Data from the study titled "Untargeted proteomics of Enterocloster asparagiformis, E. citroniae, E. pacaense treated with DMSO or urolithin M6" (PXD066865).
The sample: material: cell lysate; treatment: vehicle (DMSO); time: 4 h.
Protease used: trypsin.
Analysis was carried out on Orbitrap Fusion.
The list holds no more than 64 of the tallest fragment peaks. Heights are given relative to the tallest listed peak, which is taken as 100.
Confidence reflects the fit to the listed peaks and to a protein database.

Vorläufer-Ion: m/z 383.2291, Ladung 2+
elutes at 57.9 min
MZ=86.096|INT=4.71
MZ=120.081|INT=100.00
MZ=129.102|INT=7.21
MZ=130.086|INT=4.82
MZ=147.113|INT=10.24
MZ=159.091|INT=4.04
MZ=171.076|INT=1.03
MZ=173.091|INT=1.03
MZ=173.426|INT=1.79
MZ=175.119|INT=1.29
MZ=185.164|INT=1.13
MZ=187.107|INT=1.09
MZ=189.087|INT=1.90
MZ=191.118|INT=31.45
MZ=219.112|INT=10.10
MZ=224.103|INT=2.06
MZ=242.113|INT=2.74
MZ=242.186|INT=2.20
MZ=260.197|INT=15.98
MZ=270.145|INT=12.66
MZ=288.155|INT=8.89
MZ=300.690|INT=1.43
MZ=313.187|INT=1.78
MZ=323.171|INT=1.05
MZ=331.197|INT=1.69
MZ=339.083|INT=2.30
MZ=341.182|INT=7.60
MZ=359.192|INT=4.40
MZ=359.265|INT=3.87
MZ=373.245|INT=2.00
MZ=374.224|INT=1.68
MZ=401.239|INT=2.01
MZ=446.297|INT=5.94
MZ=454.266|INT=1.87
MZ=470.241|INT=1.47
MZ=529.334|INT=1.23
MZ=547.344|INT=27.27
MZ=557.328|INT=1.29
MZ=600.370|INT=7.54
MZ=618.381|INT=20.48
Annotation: 147.11 y1, 260.20 y2, 359.27 y3, 446.30 y4, 547.34 y5, 618.38 y6, 219.11 b2, 129.10 y1-H2O, 130.09 y1-NH3, 242.19 y2-H2O, 529.33 y5-H2O, 600.37 y6-H2O, 300.69 y6-H2O 2+, 191.12 a2, 374.22 precursor-H2O 2+, 171.08 internal TS-H2O, 173.09 internal AT, 187.11 internal SV, 189.09 internal TS, 270.15 internal TSV-H2O, 288.16 internal TSV, 359.19 internal ATSV, 401.24 internal TSVI, 86.10 imm(L/I), 120.08 imm(F)
Best hit: FATSVIK (99%)
Theoretical neutral mass: 764.4432 Da
Error: +0.5 ppm
Explained intensity: 89%
Bonds covered: 6 of 6
Protein match: BMP family ABC transporter substrate-binding protein (WMQ36_20070, A0ABV1DA63)
Position in protein: 302-308
Precursor neutral mass: 764.444 Da